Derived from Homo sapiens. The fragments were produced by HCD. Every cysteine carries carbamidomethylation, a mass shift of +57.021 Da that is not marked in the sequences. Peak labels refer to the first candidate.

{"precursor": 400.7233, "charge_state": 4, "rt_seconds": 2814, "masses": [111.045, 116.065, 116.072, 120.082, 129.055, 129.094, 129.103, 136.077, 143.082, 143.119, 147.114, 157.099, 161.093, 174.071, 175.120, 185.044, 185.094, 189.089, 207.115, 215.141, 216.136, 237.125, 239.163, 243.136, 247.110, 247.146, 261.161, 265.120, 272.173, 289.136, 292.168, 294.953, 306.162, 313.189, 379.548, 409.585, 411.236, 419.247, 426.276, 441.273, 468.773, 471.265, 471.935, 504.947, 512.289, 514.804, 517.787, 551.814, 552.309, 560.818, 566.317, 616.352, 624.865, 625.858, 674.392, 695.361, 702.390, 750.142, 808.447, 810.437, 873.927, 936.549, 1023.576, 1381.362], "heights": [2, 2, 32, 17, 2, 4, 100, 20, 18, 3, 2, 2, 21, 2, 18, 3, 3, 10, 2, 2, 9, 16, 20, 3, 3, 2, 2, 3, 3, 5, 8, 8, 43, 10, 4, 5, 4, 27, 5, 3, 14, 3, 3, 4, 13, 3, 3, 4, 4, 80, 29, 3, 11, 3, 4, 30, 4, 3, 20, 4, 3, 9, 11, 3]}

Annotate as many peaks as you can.
175.120 y_1 +R | 306.162 y_2 +M | 419.247 y_3 +L | 566.317 y_4 +F | 695.361 y_5 +E | 808.447 y_6 +L | 936.549 y_7 +K | 468.773 y_7^2 | 1023.576 y_8 +S | 512.289 y_8^2 | 560.818 y_9^2 +P | 624.865 y_10^2 +K | 471.265 y_11^3 +Y | 504.947 y_12^3 +T | 189.089 b_2 +ST | 517.787 b_9^2 | 289.136 y_2-NH3 | 551.814 y_9-H2O^2 | 552.309 y_9-NH3^2 | 616.352 y_10-NH3^2 | 161.093 a_2 | 157.099 int. PS-CO | 185.094 int. PS | 215.141 int. LE-CO | 216.136 int. SK | 237.125 int. TY-CO | 243.136 int. LE | 247.110 int. TY-H2O | 261.161 int. FL | 265.120 int. TY | 292.168 int. YK | 313.189 int. KPS | 426.276 int. PSKL | 702.390 int. PSKLEF | 120.082 imm F | 136.077 imm Y

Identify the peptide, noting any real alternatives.
STYKPSKLEFLMR
Certainty: 99%
Could also be: none close

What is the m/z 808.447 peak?
It is y_6 at m/z 808.447: the last 6 residues (LEFLMR), charge 1+.

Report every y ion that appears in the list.
y1, y2, y3, y4, y5, y6, y7, y8, y9, y10, y11 and y12.

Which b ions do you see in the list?
b2 and b9.

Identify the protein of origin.
Putative ribosome-binding factor A, mitochondrial (RBFA, Q8N0V3), residues 67 to 79.